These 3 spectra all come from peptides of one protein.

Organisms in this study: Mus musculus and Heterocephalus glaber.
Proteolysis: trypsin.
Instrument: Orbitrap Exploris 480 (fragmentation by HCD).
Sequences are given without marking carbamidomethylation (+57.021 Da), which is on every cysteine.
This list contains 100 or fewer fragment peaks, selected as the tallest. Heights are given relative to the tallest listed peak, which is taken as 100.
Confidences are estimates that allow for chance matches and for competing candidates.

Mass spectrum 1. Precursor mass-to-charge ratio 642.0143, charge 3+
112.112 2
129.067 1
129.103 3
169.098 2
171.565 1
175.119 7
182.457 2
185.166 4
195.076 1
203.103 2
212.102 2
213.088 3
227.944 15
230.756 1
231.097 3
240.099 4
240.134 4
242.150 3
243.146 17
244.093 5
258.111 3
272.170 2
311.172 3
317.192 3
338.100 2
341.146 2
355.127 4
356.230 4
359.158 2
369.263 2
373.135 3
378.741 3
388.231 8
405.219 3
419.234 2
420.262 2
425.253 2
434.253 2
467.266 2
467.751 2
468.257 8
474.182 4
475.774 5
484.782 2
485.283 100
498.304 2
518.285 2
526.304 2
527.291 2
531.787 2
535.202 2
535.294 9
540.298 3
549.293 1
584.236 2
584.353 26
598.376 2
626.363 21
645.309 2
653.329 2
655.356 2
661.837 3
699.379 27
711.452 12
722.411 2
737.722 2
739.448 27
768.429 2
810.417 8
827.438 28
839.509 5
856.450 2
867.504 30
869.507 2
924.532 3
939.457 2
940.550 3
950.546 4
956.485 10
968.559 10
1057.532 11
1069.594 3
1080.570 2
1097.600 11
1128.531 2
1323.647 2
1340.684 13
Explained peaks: {"175.119": "y1 +R", "317.192": "y3 +AA", "388.231": "y4 +A", "485.283": "y5 +P", "243.146": "y5 2+", "584.353": "y6 +V", "699.379": "y7 +D", "827.438": "y8 +Q", "956.485": "y9 +E", "1057.532": "y10 +T", "856.450": "y15 2+", "369.263": "b3 +VLR", "498.304": "b4 +E", "626.363": "b5 +Q", "739.448": "b6 +L", "867.504": "b7 +Q", "434.253": "b7 2+", "968.559": "b8 +T", "484.782": "b8 2+", "1097.600": "b9 +E", "1340.684": "b11 +QD", "468.257": "y5-NH3", "810.417": "y8-NH3", "405.219": "y8-H2O 2+", "939.457": "y9-NH3", "425.253": "b7-H2O 2+", "950.546": "b8-H2O", "475.774": "b8-H2O 2+", "1080.570": "b9-NH3", "540.298": "b9-H2O 2+", "1323.647": "b11-NH3", "661.837": "b11-H2O 2+", "185.166": "a2", "711.452": "a6", "839.509": "a7", "169.098": "internal PA", "203.103": "internal TE-CO", "213.088": "internal TE-H2O", "231.097": "internal TE", "240.099": "internal EQ-H2O", "240.134": "internal PAA", "242.150": "internal QL", "244.093": "internal QD", "258.111": "internal EQ", "311.172": "internal PAAA", "341.146": "internal QTE-H2O", "355.127": "internal EQD-H2O", "359.158": "internal QTE", "373.135": "internal EQD", "474.182": "internal TEQD"}
Proposed peptide: VLREQLQTEQDVPAAAR (prob. 99%)

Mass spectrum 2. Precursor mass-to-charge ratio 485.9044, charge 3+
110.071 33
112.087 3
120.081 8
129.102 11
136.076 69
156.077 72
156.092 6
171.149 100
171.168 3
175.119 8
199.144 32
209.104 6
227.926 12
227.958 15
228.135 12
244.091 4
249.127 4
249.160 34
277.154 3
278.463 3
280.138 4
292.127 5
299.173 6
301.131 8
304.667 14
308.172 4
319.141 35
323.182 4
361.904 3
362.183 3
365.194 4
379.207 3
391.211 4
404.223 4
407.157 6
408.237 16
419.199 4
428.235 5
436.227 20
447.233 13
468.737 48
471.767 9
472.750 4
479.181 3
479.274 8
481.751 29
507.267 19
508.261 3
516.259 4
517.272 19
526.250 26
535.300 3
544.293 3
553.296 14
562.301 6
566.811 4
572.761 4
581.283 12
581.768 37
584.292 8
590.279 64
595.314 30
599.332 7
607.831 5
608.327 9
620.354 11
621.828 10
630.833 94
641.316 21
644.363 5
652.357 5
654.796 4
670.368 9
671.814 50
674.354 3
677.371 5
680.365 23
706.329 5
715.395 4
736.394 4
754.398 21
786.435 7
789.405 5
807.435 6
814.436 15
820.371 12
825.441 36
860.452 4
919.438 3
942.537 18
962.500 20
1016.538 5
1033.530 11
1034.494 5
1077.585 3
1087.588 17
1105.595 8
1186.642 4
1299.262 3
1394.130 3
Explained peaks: {"175.119": "y1 +R", "608.327": "y4 +YNR", "304.667": "y4 2+", "362.183": "y5 2+ +D", "419.199": "y6 2+ +N", "468.737": "y7 2+ +V", "526.250": "y8 2+ +D", "590.279": "y9 2+ +Q", "671.814": "y10 2+ +Y", "277.154": "b2 +LY", "428.235": "y3-NH3", "706.329": "y5-NH3", "820.371": "y6-NH3", "919.438": "y7-NH3", "581.768": "y9-NH3 2+", "249.160": "a2", "407.157": "internal YQD", "112.087": "R-NH3 immonium", "136.076": "Y immonium"}
Proposed peptide: LYQDVNDYNRR (prob. 99%)

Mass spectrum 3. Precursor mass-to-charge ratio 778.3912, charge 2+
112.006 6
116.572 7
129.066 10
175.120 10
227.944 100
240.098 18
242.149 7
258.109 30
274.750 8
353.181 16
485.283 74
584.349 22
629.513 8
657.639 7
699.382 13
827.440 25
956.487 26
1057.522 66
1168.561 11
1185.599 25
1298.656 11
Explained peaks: {"175.120": "y1 +R", "485.283": "y5", "584.349": "y6 +V", "699.382": "y7 +D", "827.440": "y8 +Q", "956.487": "y9 +E", "1057.522": "y10 +T", "1185.599": "y11 +Q", "1298.656": "y12 +L", "258.109": "b2 +EQ", "1168.561": "b10", "240.098": "b2-H2O", "353.181": "b3-H2O", "242.149": "internal QL"}
Proposed peptide: EQLQTEQDVPAAAR (prob. 99%)

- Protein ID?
  E3 ubiquitin-protein ligase RNF170 (Rnf170, G5BUV3, Heterocephalus glaber).

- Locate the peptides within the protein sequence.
  VLREQLQTEQDVPAAAR (62-78), EQLQTEQDVPAAAR (65-78), LYQDVNDYNRR (152-162).

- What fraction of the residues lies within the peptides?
  11% (28 of 258 residues).